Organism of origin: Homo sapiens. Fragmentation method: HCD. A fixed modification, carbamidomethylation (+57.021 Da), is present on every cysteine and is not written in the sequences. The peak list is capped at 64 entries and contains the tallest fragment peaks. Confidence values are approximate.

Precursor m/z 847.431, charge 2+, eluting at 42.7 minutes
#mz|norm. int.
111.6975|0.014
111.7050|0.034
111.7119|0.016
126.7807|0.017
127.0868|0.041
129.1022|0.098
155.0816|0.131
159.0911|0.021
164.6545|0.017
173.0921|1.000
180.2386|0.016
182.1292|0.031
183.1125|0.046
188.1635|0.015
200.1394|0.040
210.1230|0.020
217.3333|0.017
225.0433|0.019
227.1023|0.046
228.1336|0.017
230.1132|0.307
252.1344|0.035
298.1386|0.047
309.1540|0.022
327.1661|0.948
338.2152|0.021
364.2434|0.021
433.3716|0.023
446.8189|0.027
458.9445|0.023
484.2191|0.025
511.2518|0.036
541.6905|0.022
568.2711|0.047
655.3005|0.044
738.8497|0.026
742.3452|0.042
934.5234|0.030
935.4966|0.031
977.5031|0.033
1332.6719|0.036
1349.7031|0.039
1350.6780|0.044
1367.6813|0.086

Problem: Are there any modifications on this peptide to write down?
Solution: The answer is no.

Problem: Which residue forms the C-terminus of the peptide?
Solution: G, that is, glycine.

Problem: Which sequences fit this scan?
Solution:
1. QVKPEAWLSSGPSPGPG [99%]

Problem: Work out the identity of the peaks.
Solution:
- y2-H2O, 155.08
- W immonium, 159.09
- y2, 173.09
- a2, 200.14
- b2-H2O, 210.12
- internal PE, 227.10
- b2, 228.13
- y3, 230.11
- internal PGP, 252.13
- internal PEA, 298.14
- y4-H2O, 309.15
- y4, 327.17
- b3-H2O, 338.22
- internal PEAW, 484.22
- y6, 511.25
- y7, 568.27
- y8, 655.30
- b8-NH3, 935.50
- b13-NH3, 1350.68
- b13, 1367.68

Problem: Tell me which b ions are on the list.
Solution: b2 and b13.

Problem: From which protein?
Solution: T-cell surface glycoprotein CD1b (CD1B, P29016), residues 202 to 218.